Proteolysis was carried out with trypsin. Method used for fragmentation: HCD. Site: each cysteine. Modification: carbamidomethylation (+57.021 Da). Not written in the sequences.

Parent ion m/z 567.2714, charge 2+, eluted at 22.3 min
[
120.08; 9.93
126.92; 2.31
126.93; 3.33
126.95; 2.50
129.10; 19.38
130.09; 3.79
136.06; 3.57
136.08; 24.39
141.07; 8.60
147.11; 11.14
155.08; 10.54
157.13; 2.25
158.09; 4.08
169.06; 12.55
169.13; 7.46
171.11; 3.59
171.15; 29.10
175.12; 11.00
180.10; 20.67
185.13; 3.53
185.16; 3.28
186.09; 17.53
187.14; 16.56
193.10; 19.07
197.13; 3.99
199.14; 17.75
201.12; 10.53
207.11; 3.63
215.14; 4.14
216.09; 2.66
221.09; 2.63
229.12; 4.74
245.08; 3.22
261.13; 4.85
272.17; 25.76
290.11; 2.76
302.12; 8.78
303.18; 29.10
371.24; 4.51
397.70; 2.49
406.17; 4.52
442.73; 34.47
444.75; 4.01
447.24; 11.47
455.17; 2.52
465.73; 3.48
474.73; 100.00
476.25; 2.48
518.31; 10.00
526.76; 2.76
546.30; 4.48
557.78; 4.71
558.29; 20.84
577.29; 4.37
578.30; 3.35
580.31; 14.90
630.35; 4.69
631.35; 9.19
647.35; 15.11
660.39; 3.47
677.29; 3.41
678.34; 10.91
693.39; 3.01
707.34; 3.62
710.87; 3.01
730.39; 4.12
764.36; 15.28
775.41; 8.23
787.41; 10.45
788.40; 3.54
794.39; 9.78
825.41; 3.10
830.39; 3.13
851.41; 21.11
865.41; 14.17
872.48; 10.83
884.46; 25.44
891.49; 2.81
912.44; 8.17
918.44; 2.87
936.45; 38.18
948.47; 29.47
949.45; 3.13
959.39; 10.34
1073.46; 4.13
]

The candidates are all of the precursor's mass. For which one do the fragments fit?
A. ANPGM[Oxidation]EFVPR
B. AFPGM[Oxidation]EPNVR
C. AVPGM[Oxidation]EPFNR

ANPGM[Oxidation]EFVPR, candidate A. The number of matched b and y ions is 11 for A, 1 for B and 2 for C.

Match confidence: 90%
Ions assigned: F immonium (120.08), a2 (158.09), b2-NH3 (169.06), y1 (175.12), b2 (186.09), y2 (272.17), PGM[Oxidation] internal (302.12), y3 (371.24), y6++ (397.70), y8-CH4SO++ (442.73), y8-H2O++ (465.73), y8++ (474.73), y4 (518.31), y5 (647.35), PGM[Oxidation]EFV internal (677.29), y6-CH4SO (730.39), y7-CH4SO (787.41), y6 (794.39), y7 (851.41), y8-CH4SO (884.46), y8 (948.47)